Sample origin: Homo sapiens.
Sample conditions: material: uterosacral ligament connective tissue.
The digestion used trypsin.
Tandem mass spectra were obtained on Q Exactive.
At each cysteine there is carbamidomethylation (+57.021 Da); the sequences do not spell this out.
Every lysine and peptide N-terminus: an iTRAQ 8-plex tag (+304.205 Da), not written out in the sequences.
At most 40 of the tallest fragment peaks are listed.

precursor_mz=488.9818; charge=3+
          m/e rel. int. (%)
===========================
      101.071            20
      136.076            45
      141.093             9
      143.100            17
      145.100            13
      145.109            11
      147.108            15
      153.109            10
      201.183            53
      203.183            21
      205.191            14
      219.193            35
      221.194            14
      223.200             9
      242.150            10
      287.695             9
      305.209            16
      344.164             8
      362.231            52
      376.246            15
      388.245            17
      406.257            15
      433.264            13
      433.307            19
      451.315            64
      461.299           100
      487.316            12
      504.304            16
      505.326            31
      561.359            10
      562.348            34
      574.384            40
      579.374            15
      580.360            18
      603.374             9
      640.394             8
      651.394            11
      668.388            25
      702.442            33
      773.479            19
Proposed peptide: GVIQAIQK
Certainty: secure
Calculated mass: 1463.9285 Da; Mass error: -3.4 ppm; Intensity explained: 48%; Cleavages seen: 7 of 7; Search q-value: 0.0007; From protein: Reticulon-4 (RTN4, Q9NQC3); Taxon: Homo sapiens; Precursor neutral mass: 1463.924 Da
Peak assignments:
y1	451.315
y2	579.374
b1	362.231
b2	461.299
b3	574.384
b4	702.442
b5	773.479
y2-H2O	561.359
y2-NH3	562.348
a2	433.307
internal-IQ	242.150
immonium Q	101.071
whole tag	305.209